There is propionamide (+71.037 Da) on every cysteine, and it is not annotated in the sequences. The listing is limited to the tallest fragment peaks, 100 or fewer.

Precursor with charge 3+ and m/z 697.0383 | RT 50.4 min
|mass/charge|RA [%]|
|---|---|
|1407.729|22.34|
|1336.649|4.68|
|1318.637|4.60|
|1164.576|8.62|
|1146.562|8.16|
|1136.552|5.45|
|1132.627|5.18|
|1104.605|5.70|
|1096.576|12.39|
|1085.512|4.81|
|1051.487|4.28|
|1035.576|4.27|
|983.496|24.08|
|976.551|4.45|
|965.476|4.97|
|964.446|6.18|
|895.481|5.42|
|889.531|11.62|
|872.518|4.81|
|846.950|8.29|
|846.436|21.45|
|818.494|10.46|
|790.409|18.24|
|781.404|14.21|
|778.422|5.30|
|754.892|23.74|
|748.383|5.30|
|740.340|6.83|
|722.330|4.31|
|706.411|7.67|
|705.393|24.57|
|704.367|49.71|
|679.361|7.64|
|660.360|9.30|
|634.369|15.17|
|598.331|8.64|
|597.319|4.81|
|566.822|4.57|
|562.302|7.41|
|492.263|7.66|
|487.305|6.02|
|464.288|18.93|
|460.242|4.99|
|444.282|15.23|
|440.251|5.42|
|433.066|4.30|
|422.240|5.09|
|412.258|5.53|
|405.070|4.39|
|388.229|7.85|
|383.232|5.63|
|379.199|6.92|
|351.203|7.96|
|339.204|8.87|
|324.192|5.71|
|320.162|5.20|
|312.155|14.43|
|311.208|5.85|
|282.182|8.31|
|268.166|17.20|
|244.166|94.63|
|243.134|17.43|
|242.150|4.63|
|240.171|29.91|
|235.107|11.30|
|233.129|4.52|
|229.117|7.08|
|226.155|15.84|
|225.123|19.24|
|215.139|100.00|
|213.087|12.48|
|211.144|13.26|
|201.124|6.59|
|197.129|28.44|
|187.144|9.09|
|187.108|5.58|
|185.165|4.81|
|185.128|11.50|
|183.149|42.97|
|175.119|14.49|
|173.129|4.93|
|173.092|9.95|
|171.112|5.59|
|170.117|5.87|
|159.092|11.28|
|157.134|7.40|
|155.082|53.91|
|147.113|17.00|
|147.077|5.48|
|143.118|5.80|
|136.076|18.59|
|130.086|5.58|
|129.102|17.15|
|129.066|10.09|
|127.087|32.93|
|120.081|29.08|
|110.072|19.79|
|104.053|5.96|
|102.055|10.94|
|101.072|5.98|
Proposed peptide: EIGPIATPDVLHWTDSLPK
Reliability: confident
PTMs: none
Intensity explained: 65%
Backbone bonds with an ion: 14 of 18
Observed mass: 2088.093 Da
Residues the ladder does not order: E1-I2, P8-D9, T14-D15, S16-L17
Peak assignments:
| m/z | ion |
|---|---|
| 102.055 | a1+ |
| 110.072 | Imm-H |
| 127.087 | internal-GP-CO |
| 129.102 | y1-H2O+ |
| 130.086 | y1-NH3+ |
| 143.118 | internal-IG-CO |
| 147.113 | y1+ |
| 155.082 | internal-GP |
| 157.134 | internal-IA-CO |
| 159.092 | Imm-W |
| 171.112 | internal-IG |
| 173.092 | internal-AT |
| 173.129 | internal-SL-CO |
| 183.149 | internal-PI-CO |
| 185.128 | internal-IA |
| 201.124 | internal-SL |
| 211.144 | internal-PI |
| 213.087 | internal-PD |
| 215.139 | a2+ |
| 225.123 | b2-H2O+ |
| 226.155 | y2-H2O+ |
| 243.134 | b2+ |
| 244.166 | y2+ |
| 268.166 | internal-IGP |
| 282.182 | internal-PIA |
| 312.155 | internal-PDV |
| 339.204 | internal-GPIA |
| 379.199 | b4-H2O+ |
| 383.232 | internal-PIAT |
| 444.282 | y4+ |
| 562.302 | internal-PDVLH |
| 597.319 | y16+++ |
| 598.331 | y10++ |
| 660.360 | y6+ |
| 704.367 | y12++ |
| 748.383 | internal-PDVLHW |
| 754.892 | y13++ |
| 781.404 | y14-H2O++ |
| 790.409 | y14++ |
| 846.436 | y7+ |
| 846.950 | y15++ |
| 895.481 | y16++ |
| 965.476 | y8-H2O+ |
| 983.496 | y8+ |
| 1096.576 | y9+ |
| 1407.729 | y12+ |
Another precursor seems to contribute: ELVEPTSGNTGIALAFVAAAR, charge 3, m/z 696.38; its peaks: y1+ 175.119, y4+ 388.229, y6+ 634.369, y8+ 818.494, y9+ 889.531, b11+ 1085.512

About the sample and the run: Proteolysis: trypsin. Acquisition was done on Q Exactive.